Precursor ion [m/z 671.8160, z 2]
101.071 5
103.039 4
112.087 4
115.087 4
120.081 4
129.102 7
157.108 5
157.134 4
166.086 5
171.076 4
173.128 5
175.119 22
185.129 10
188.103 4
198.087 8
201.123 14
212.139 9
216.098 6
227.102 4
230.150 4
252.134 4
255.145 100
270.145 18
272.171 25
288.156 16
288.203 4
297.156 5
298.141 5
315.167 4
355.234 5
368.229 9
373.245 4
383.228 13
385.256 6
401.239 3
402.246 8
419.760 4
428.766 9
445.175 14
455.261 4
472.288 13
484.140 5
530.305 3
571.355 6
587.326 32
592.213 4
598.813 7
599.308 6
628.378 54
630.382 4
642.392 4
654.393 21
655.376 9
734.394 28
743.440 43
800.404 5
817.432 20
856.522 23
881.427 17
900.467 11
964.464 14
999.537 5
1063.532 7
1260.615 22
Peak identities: y5 at 587.326; y6 at 734.394; y1 at 175.119; y7-CH4SO at 817.432; y7 at 881.427; b4-NH3 at 445.175; y8-CH4SO at 964.464; b2-H2O at 198.087; y3 at 402.246; y9-CH4SO at 1063.532; b2 at 216.098; y1-H2O at 157.108; b3-H2O at 297.156; b3-NH3 at 298.141; a1 at 101.071; imm R-NH3 at 112.087; imm F at 120.081; a2 at 188.103; b5-NH3 at 592.213; y2 at 288.203; b3 at 315.167; y4 at 530.305
What it could be:
#1 QSVM[Oxidation]M[Oxidation]FGQNLR - confident, 99%
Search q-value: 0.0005 | Source protein: S1 RNA-binding domain-containing protein 1 (Srbd1, Q497V5) | Location: 511-521 | Species: Mus musculus | Residues the ladder does not order: Q1-S2

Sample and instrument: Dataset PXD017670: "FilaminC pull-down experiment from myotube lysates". Species listed for the study: Homo sapiens and Mus musculus. Sample details: strain: C2 myotubes; material: myotube lysate pull-down eluate (gel band). Proteins were cut into peptides with trypsin. What were the spectra measured on? Q Exactive. Fragments with a clear isotope pattern were recalculated as singly charged ions.